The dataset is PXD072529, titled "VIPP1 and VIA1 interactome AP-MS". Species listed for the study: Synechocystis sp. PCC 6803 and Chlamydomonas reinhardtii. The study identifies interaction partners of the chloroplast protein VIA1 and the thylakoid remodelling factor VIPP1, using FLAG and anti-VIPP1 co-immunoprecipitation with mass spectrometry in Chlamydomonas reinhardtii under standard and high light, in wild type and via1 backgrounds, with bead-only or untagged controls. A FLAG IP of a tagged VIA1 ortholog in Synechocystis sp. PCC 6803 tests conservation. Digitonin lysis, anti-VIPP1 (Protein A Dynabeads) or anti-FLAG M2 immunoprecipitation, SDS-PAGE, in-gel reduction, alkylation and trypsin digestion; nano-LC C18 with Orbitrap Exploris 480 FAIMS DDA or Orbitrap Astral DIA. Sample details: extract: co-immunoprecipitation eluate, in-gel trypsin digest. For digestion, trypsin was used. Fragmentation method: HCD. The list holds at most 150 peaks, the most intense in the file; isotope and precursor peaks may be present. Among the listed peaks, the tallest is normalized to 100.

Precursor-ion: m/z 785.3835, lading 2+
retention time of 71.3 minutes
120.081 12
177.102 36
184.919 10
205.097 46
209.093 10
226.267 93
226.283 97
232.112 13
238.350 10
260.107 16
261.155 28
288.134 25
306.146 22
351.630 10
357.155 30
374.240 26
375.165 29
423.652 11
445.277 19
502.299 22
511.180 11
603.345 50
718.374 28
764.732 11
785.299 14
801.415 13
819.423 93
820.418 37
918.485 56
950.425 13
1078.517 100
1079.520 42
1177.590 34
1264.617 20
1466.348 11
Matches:
#1 GFTSVC(cam)VTDTGALGGK, probability 99%
Modified residues: carbamidomethylation on C6
Calculated monoisotopic mass: 1568.7505 Da
Precursor mass error: +1.3 ppm
Cleavages seen: 12 of 15
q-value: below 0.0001
From protein: Inosine-5'-monophosphate dehydrogenase (CHLRE_14g614300v5, A8JAP7)
Position in protein: 133-148
Protein's organism: Chlamydomonas reinhardtii
Measured neutral mass: 1568.752 Da
Residues the ladder does not order: G1-F2, G14-K16
Peak labels: 120.081 imm F, 177.102 a2, 205.097 b2, 232.112 int(VC(cam)-CO), 260.107 int(VC(cam)), 261.155 y3, 288.134 b3-H2O, 306.146 b3, 374.240 y4, 375.165 b4-H2O, 445.277 y5, 502.299 y6, 603.345 y7, 718.374 y8, 801.415 y9-H2O, 819.423 y9, 918.485 y10, 1078.517 y11, 1079.520 y11 isotope, 1177.590 y12, 1264.617 y13